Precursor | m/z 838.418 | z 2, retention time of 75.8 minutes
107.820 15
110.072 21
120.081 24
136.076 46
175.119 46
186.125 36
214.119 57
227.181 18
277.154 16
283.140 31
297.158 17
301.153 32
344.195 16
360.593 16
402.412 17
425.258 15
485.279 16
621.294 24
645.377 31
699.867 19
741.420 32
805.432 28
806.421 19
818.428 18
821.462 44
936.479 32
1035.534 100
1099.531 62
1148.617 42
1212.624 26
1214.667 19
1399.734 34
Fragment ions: y1 175.119; y5 621.294; y7 805.432; y8 936.479; y9 1099.531; y10 1212.624; b2 214.119; b3 301.153; y9-CH4SO 1035.534; y10-CH4SO 1148.617; b3-H2O 283.140; a2 186.125; precursor-CH4SO^2 806.421; internal-YI 277.154; Y immonium 136.076
Leading candidate: VNSYIYMALIM[+15.9949]ADR (confidence 99%)
Intensity explained: 62% | Cleavages seen: 8 of 13 | Source protein: Mitochondrial import receptor subunit TOM70 (TOM70, P07213) | Precursor neutral mass: 1674.821 Da

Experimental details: organism=Saccharomyces cerevisiae. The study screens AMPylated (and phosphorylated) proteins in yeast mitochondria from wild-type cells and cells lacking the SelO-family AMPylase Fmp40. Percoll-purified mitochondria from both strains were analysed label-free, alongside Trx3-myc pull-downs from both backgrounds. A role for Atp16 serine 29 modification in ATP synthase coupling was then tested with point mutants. Conditions of this sample: material: mitochondria; genotype: fmp40 deletion; method: Orbitrap Exploris 480, DDA positive mode. Proteins were digested with trypsin. Fragmented using HCD.